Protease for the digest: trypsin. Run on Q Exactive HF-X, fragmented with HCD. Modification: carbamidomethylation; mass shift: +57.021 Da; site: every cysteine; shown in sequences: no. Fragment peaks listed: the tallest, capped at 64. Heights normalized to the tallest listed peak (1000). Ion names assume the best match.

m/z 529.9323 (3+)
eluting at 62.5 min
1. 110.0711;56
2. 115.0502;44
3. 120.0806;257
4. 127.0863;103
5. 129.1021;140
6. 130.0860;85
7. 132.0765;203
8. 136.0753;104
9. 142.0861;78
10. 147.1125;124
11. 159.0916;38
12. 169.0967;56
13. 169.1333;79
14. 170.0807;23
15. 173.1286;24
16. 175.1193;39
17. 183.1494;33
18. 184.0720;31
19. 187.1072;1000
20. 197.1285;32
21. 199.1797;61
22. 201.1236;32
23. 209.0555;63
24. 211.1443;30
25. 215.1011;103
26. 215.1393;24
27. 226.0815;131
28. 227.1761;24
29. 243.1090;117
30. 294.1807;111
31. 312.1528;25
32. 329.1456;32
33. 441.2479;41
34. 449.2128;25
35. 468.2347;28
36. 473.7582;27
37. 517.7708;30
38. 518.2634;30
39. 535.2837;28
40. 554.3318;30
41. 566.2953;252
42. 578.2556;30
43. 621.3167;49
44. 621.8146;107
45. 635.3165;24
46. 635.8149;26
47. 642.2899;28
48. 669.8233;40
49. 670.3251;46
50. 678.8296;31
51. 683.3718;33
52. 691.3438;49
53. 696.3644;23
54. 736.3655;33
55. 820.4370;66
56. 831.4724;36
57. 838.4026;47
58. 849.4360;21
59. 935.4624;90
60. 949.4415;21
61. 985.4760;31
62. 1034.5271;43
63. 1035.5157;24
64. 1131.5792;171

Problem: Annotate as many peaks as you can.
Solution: 147.1125 is y1 +K; 294.1807 is y2 +F; 441.2479 is y3 +F; 554.3318 is y4 +L; 683.3718 is y5 +E; 820.4370 is y6 +H; 935.4624 is y7 +D; 468.2347 is y7^2+; 1034.5271 is y8 +V; 517.7708 is y8^2+; 1131.5792 is y9 +P; 566.2953 is y9^2+; 215.1011 is b2 +DV; 329.1456 is b3 +N; 129.1021 is y1-18; 130.0860 is y1-17; 621.3167 is y10-18^2+; 621.8146 is y10-17^2+; 678.8296 is y11-17^2+; 635.3165 is b6-18; 187.1072 is a2; 169.1333 is internal PV-28; 197.1285 is internal PV; 243.1090 is internal NQ; 312.1528 is internal PVD; 449.2128 is internal PVDH; 578.2556 is internal PVDHE; 691.3438 is internal PVDHEL; 110.0711 is imm H; 120.0806 is imm F

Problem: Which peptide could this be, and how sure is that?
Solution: DVNQPVDHELFFK (confidence 0.99)

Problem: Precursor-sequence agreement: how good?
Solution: The calculated m/z equals 529.9316; accordingly, the error equals +1.4 ppm.

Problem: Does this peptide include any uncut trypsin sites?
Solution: No, none.

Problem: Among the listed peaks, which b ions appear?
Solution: b2 and b3.

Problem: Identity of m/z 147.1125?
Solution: That's y1 at m/z 147.1125, in other words the last residue (K), charge 1+.